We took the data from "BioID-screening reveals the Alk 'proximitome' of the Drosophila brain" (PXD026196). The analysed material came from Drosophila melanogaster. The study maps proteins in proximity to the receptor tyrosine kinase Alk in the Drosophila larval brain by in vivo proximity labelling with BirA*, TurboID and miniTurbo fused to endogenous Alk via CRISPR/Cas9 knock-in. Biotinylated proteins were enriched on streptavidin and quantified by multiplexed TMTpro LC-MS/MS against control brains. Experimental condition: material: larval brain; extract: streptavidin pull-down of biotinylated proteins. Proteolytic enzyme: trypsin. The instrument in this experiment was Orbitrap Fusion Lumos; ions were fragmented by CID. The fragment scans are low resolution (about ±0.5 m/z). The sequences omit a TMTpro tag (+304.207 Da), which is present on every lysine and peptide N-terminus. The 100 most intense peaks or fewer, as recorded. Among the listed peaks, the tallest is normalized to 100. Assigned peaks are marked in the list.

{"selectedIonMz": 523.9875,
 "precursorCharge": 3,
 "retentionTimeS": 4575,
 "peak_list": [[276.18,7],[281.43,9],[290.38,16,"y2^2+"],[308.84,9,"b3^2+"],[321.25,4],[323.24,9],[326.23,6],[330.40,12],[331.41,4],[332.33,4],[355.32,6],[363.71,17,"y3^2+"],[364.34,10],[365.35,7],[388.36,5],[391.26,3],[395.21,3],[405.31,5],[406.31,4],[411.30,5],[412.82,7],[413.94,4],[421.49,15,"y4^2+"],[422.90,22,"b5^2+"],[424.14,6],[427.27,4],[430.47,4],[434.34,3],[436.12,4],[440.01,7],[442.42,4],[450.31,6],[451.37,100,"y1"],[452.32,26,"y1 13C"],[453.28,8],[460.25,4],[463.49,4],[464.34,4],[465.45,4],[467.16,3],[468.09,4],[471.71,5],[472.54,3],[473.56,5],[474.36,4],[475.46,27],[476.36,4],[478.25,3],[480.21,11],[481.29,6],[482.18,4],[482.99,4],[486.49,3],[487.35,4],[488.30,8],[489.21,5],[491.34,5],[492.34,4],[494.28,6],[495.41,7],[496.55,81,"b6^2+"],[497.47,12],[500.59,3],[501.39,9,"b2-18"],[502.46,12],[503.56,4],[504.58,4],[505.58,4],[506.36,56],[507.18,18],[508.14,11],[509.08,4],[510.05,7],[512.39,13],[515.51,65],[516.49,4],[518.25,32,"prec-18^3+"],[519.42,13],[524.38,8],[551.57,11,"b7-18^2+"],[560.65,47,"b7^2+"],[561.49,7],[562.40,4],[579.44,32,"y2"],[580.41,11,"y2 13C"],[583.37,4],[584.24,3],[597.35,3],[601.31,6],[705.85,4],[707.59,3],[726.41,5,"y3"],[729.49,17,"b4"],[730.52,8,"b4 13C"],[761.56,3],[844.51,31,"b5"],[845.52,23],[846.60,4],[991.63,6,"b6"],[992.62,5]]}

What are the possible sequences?
TLPIDFQK
Chance of being right: 99%